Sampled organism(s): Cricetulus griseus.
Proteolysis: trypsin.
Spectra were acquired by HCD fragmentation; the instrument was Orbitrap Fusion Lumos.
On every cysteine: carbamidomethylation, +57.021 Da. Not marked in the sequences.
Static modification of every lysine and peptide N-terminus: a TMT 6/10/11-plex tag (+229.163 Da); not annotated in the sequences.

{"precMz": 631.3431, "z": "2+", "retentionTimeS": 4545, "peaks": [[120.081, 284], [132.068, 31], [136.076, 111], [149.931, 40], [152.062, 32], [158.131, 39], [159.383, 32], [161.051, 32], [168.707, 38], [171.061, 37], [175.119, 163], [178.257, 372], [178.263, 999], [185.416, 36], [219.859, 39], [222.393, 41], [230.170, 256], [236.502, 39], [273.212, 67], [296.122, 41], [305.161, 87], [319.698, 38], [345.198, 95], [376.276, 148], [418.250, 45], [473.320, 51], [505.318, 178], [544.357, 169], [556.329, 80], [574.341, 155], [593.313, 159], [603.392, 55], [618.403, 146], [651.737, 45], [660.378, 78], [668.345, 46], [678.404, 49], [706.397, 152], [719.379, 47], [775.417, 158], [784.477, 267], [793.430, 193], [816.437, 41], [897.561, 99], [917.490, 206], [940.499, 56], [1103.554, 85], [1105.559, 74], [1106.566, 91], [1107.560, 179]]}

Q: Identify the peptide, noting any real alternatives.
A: DTFLSFFR
Estimated probability: 99%

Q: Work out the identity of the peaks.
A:
ion	m/z
y1	175.12
y6	816.44
y7	917.49
b1	345.20
b3	593.31
b4	706.40
b5	793.43
b6	940.50
y2-NH3	305.16
b5-H2O	775.42
a2	418.25
a4	678.40
immonium F	120.08
cleaved tag	230.17

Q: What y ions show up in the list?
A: y1, y6 and y7.

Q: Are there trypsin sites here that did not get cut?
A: Zero missed sites.

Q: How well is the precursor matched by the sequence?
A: The calculated m/z equals 631.3426; accordingly, the error equals +0.9 ppm.

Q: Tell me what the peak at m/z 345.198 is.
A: m/z 345.198 is labelled b1, which refers to the first residue (D), charge 1+.